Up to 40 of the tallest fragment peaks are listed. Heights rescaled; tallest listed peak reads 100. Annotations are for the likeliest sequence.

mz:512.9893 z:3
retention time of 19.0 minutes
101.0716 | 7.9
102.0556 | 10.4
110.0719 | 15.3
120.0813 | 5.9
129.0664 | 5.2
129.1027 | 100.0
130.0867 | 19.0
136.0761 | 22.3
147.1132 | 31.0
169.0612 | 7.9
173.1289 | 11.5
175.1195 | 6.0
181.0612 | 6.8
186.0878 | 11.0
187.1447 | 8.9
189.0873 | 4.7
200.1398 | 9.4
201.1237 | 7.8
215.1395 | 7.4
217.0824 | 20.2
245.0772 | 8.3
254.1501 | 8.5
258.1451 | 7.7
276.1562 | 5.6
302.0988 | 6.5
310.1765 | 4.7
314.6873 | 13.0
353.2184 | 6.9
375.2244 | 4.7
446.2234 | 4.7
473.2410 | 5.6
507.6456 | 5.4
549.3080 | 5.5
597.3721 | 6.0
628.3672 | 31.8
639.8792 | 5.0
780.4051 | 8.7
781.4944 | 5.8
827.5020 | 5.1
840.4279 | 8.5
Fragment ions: {"y1-H2O": 129.1027, "y6": 628.3672, "y1": 147.1132, "y1-NH3": 130.0867, "y6++": 314.6873, "immonium E": 102.0556, "PGV internal": 254.1501, "immonium Q": 101.0716, "y2-H2O": 258.1451, "b3-NH3": 353.2184, "b5": 597.3721, "b7": 781.4944, "y2": 276.1562, "y8": 827.5020, "y12-NH3++": 639.8792, "y3": 375.2244}
Possible identities:
* KIQQVLAKPGVVEK | 0.99
Modifications: none | Molecular formula: C70H125N19O19 | Calculated mass: 1535.9399 Da | Mass error: +4.0 ppm | Bond coverage: 7 of 13 | Neutral mass: 1535.946 Da | Order taken from the database: K1-V5, P9-V11

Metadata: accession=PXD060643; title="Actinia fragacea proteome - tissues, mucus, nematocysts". Sample organism: Actinia fragacea. Conditions of this sample: extract: SDT buffer protein extract, trypsin digest. Protein digestion was performed with trypsin. The measurements used Q Exactive HF as the mass spectrometer and HCD for fragmentation.